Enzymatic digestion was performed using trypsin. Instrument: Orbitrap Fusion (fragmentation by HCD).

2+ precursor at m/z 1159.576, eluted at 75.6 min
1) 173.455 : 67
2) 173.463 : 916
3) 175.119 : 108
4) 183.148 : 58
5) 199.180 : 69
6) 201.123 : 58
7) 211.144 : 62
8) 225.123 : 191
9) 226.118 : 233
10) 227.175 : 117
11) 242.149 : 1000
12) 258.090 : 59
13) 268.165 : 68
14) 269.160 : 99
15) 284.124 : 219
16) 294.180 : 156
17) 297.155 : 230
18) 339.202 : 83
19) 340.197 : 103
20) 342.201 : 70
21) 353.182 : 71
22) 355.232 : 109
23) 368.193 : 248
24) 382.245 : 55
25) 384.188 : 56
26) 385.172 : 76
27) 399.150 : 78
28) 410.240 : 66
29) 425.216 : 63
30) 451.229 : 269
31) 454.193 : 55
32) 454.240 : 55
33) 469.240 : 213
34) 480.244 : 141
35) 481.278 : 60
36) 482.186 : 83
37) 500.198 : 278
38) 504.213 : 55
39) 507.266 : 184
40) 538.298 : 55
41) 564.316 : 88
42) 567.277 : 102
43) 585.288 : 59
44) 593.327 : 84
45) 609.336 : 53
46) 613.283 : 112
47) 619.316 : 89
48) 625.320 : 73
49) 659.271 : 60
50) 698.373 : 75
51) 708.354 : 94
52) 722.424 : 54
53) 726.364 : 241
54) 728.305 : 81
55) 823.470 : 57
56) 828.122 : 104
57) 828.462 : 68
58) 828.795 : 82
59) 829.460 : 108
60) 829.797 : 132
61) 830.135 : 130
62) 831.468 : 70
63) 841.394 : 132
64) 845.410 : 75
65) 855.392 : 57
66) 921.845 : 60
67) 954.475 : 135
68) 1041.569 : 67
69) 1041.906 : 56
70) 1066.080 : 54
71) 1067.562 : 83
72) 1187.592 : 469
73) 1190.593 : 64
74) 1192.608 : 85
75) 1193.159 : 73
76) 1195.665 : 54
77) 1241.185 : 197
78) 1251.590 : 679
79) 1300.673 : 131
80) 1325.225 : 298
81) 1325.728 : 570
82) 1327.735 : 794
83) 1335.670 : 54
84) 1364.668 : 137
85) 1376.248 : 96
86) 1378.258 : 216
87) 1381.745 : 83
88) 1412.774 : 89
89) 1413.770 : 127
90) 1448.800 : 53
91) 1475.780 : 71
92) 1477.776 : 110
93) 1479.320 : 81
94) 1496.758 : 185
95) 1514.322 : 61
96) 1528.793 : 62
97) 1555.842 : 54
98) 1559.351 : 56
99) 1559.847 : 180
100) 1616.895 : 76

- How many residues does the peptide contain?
  21 residues.

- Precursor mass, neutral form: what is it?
  It comes to 2317.137 Da, via (m/z − 1.00728) × 2.

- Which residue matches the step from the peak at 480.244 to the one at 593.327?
  A difference of 113.083 is observed; it matches leucine or isoleucine (L/I), residue mass 113.084.

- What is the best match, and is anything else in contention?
  1) ILDPGETDILPGELM[Oxidation]DIGEFK, 99%

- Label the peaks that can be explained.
  294.180 y2 +FK
480.244 y4 +GE
593.327 y5 +I
708.354 y6 +D
855.392 y7 +M[Oxidation]
1251.590 y11
1364.668 y12 +L
227.175 b2 +IL
342.201 b3 +D
625.320 b6 +PGE
726.364 b7 +T
841.394 b8 +D
954.475 b9 +I
1067.562 b10 +L
1187.592 y11-CH4SO
1300.673 y12-CH4SO
1528.793 y14-CH4SO
199.180 a2
698.373 a7

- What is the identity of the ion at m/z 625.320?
  The signal at m/z 625.320 corresponds to b6, namely the first 6 residues (ILDPGE), charge 1+.